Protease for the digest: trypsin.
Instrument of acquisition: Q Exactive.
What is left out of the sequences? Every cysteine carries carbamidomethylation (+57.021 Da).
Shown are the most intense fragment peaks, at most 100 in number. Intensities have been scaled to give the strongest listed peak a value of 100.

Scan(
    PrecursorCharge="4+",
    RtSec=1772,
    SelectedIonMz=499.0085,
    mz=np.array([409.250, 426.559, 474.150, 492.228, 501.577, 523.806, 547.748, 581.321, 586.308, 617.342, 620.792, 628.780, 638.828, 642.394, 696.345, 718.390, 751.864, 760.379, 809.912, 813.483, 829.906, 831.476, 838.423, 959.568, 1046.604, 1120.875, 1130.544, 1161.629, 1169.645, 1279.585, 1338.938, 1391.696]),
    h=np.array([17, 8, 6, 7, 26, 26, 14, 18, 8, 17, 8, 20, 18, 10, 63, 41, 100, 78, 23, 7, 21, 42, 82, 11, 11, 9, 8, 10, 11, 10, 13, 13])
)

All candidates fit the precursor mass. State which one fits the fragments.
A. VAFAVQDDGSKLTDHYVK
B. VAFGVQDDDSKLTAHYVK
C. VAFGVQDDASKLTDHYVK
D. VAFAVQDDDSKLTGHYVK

Answer: B

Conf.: 99%
Fragment matches:
409.25	y_3
474.15	int. QDDD
523.81	y_9++
581.32	y_10++
617.34	y_5
638.83	y_11++
696.35	y_12++
718.39	y_6
751.86	y_13-NH3++
760.38	y_13++
809.91	y_14++
829.91	y_15-NH3++
831.48	y_7
838.42	y_15++
959.57	y_8
1046.60	y_9
1161.63	y_10
1391.70	y_12